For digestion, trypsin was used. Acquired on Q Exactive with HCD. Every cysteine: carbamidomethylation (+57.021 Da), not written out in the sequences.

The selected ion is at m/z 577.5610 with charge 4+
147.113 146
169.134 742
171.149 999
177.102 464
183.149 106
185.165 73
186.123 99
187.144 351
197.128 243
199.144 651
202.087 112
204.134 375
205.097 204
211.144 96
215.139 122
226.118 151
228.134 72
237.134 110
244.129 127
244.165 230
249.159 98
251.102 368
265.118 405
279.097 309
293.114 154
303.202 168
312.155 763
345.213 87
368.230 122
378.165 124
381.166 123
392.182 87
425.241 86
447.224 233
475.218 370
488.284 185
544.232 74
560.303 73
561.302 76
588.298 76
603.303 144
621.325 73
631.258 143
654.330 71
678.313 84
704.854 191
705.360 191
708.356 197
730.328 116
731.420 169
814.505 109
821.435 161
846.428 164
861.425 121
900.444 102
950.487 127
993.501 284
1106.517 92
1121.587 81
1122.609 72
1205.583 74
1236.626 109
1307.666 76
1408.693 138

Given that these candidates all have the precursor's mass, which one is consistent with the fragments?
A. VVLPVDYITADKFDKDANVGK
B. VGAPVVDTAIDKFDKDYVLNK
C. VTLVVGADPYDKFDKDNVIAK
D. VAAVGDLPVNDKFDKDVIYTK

VVLPVDYITADKFDKDANVGK, option A.

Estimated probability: 0.99
Annotated peaks:
147.11: y1
171.15: a2
186.12: y2-H2O
199.14: b2
204.13: y2
303.20: y3
312.16: int. PVD
378.17: int. VDY
392.18: int. DYI
425.24: int. LPVD
475.22: int. PVDY
488.28: y5
561.30: y10++
588.30: int. PVDYI
603.30: y6
654.33: y12++
704.85: y13++
705.36: y13++ iso1
846.43: y8
900.44: y16++
993.50: y9
1121.59: y10
1236.63: y11
1307.67: y12
1408.69: y13